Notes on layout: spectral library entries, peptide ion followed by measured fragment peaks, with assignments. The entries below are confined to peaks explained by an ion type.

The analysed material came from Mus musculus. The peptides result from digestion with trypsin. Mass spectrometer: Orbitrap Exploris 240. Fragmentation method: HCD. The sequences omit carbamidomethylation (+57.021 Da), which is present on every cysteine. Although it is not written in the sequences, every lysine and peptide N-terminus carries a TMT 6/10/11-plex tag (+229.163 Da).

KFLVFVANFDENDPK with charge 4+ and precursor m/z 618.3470
m/z=120.079, I=46.3 = F immonium
m/z=186.085, I=3.6 = internal AN
m/z=217.078, I=3.2 = internal DE-CO
m/z=230.166, I=12.5 = tag ion
m/z=237.164, I=20.7 = y2 2+
m/z=245.073, I=3.4 = internal DE
m/z=263.099, I=4.1 = internal FD
m/z=367.746, I=5.5 = b2 2+
m/z=376.270, I=27.5 = y1
m/z=424.287, I=26.1 = b3 2+
m/z=473.321, I=100.0 = y2
m/z=547.354, I=93.9 = b5 2+
m/z=587.418, I=3.2 = b1
m/z=588.346, I=5.2 = y3
m/z=596.887, I=53.5 = b6 2+
m/z=632.405, I=40.3 = b7 2+
m/z=689.424, I=17.9 = b8 2+
m/z=702.386, I=4.1 = y4
m/z=734.485, I=3.6 = b2
m/z=820.471, I=3.8 = b10 2+
m/z=847.566, I=8.6 = b3
m/z=946.632, I=10.1 = b4
m/z=1093.699, I=9.1 = b5
Est. probability: 0.99

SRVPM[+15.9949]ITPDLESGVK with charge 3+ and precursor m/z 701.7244
m/z=213.084, I=32.3 = internal PD
m/z=230.166, I=39.8 = tag ion
m/z=237.152, I=10.3 = b2 2+
m/z=326.166, I=13.6 = internal PDL
m/z=376.270, I=59.1 = y1
m/z=408.727, I=10.1 = b5 2+
m/z=473.296, I=10.2 = b2
m/z=475.337, I=16.8 = y2
m/z=532.357, I=46.7 = y3
m/z=544.369, I=10.1 = a3
m/z=555.337, I=37.6 = b3-NH3
m/z=619.388, I=100.0 = y4
m/z=621.830, I=21.0 = b9 2+
m/z=680.390, I=29.5 = precursor-CH4SO 3+
m/z=730.416, I=11.3 = y5-H2O
m/z=748.428, I=50.2 = y5
m/z=752.449, I=12.7 = b5-CH4SO
m/z=861.510, I=40.8 = y6
m/z=865.531, I=9.8 = b6-CH4SO
m/z=966.577, I=14.6 = b7-CH4SO
m/z=976.535, I=18.8 = y7
m/z=1073.586, I=60.6 = y8
m/z=1178.652, I=17.8 = b9-CH4SO
Est. probability: 0.99